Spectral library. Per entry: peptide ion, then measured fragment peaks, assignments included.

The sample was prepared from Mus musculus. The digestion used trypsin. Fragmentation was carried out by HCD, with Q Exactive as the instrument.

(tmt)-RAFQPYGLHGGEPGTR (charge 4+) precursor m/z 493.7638
101.071 | 52 [immonium Q]
102.055 | 66 [immonium E]
110.071 | 999 [immonium H]
112.087 | 36 [immonium R-NH3]
115.087 | 25
116.071 | 21
120.081 | 75 [immonium F]
136.075 | 69 [immonium Y]
156.076 | 22
158.092 | 43 [y_1-NH3+]
165.003 | 25
175.119 | 147 [y_1+]
195.087 | 31 [internal HG]
213.087 | 35
215.623 | 25 [y_4++]
230.170 | 149 [whole tag]
233.128 | 25
237.168 | 19
240.097 | 21
248.180 | 258
258.155 | 24 [y_2-H2O+]
272.192 | 27
301.207 | 32
318.144 | 24 [internal PYG]
333.187 | 31 [y_3+]
336.589 | 20
337.493 | 20
352.723 | 44
366.721 | 83 [b_4++]
376.275 | 79
405.695 | 36 [y_8++]
411.685 | 28
413.214 | 83 [y_4-NH3+]
414.291 | 57
415.247 | 55 [b_5++]
430.240 | 233 [y_4+]
440.281 | 30 [b_2-NH3+]
458.266 | 19
473.328 | 43
482.780 | 73
496.779 | 72 [b_6++]
511.291 | 24
517.243 | 22
525.289 | 299 [b_7++]
537.320 | 24
543.332 | 39
567.834 | 123
581.831 | 137 [b_8++]
587.347 | 24 [b_3-NH3+]
593.294 | 24
604.376 | 20 [b_3+]
616.305 | 51 [y_6+]
659.782 | 19
661.418 | 25
673.325 | 213 [y_7+]
715.407 | 31 [b_4-NH3+]
732.434 | 33 [b_4+]
810.382 | 23 [y_8+]
893.406 | 19
1031.379 | 26
1033.816 | 22
1049.569 | 88 [b_7+]
1833.150 | 23
1834.937 | 21
Chance of being right: 99%

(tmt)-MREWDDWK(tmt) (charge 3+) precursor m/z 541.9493
101.071 | 145
102.055 | 180 [immonium E]
104.053 | 157 [immonium M]
110.071 | 370
120.081 | 102
136.075 | 105
159.091 | 676 [immonium W]
170.060 | 55
172.071 | 112
173.149 | 73
175.119 | 110
188.160 | 51
230.170 | 752 [whole tag]
241.082 | 58
248.180 | 639
259.159 | 144 [b_2++]
300.206 | 58
301.689 | 57
309.683 | 146
315.075 | 112
323.680 | 115 [b_3++]
361.210 | 118 [b_1+]
376.275 | 999 [y_1+]
385.204 | 51
394.209 | 84
402.722 | 55
438.241 | 105
442.250 | 53
474.233 | 411 [b_5++]
475.290 | 51
489.359 | 266
490.253 | 133
495.754 | 114
500.284 | 119 [b_2-NH3+]
505.317 | 65
506.248 | 161
531.746 | 512 [b_6++]
555.332 | 61
562.354 | 477 [y_2+]
600.391 | 121
601.332 | 118
603.333 | 93
617.417 | 109
619.330 | 95
629.326 | 248 [b_3-NH3+]
633.790 | 86
660.400 | 53
677.381 | 211 [y_3+]
683.392 | 72
731.395 | 72
733.353 | 59
733.857 | 136
735.360 | 120
747.388 | 61
792.408 | 64 [y_4+]
812.432 | 71
832.442 | 63
833.445 | 65
834.445 | 67
876.431 | 62
905.360 | 55
930.431 | 63 [b_5-NH3+]
1045.458 | 104 [b_6-NH3+]
1062.487 | 132 [b_6+]
Chance of being right: 99%

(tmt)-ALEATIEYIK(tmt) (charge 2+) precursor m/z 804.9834
110.071 | 110
120.081 | 84
136.075 | 232 [immonium Y]
155.081 | 29
159.091 | 31
173.149 | 67
175.119 | 109
175.156 | 43
176.159 | 67
183.149 | 30
186.153 | 61
188.159 | 78
213.122 | 31
215.138 | 38 [internal TI]
226.118 | 36
230.170 | 999 [whole tag]
243.133 | 47 [internal LE]
248.180 | 180
273.212 | 216 [a_1+]
301.207 | 460 [b_1+]
344.212 | 89
359.239 | 76
376.275 | 602 [y_1+]
386.295 | 80 [a_2+]
397.207 | 30
414.290 | 276 [b_2+]
429.301 | 32
457.296 | 41
473.327 | 30
489.359 | 212 [y_2+]
515.339 | 83 [a_3+]
543.333 | 390 [b_3+]
573.306 | 33
586.339 | 59
586.377 | 31 [a_4+]
614.370 | 241 [b_4+]
652.422 | 246 [y_3+]
671.388 | 66
687.422 | 42 [a_5+]
697.407 | 92 [b_5-H2O+]
715.417 | 339 [b_5+]
763.456 | 28 [y_4-H2O+]
781.464 | 207 [y_4+]
795.976 | 56 [precursor-H2O++]
800.506 | 32 [a_6+]
810.491 | 83 [b_6-H2O+]
813.463 | 33
828.501 | 141 [b_6+]
894.546 | 114 [y_5+]
957.544 | 379 [b_7+]
995.595 | 119 [y_6+]
1022.599 | 38
1023.599 | 62
1066.632 | 129 [y_7+]
1092.609 | 44 [a_8+]
1120.607 | 174 [b_8+]
1195.675 | 83 [y_8+]
1233.690 | 68 [b_9+]
1308.761 | 73 [y_9+]
1379.790 | 60
1450.828 | 83
1451.828 | 155
1453.841 | 88
1454.837 | 115
Chance of being right: 99%

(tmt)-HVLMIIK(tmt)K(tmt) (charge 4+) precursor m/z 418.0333
103.054 | 39
110.071 | 126 [immonium H]
120.081 | 838
155.126 | 25
156.123 | 21
170.120 | 58
173.149 | 56
175.119 | 19
175.156 | 29
176.159 | 50
183.149 | 77
184.118 | 63 [b_1++]
185.164 | 21
188.159 | 16
219.654 | 36
225.209 | 49
229.166 | 17
230.170 | 443 [whole tag]
233.164 | 26
233.652 | 64 [b_2++]
248.180 | 163
276.196 | 103
290.194 | 25 [b_3++]
315.228 | 44
337.597 | 19
339.234 | 110 [a_1+]
366.224 | 33
366.768 | 24
367.228 | 832 [b_1+]
367.268 | 227 [y_2++]
376.275 | 149 [y_1+]
377.238 | 35
423.310 | 18
423.811 | 282 [y_3++]
438.302 | 79 [a_2+]
465.293 | 21
466.297 | 701 [b_2+]
471.837 | 77 [y_4-NH3++]
472.338 | 999
545.371 | 16
545.872 | 208 [y_5++]
551.387 | 20 [a_3+]
568.400 | 25
576.406 | 30
578.416 | 17
579.380 | 260 [b_3+]
586.411 | 23
689.489 | 24
691.500 | 17
692.499 | 20
714.505 | 29
726.448 | 17
785.542 | 73
786.542 | 135
788.552 | 114
789.551 | 135
932.609 | 17
933.608 | 29
935.618 | 29
936.618 | 34
1030.931 | 17
1031.713 | 16
1033.323 | 18
1034.126 | 19
Chance of being right: 99%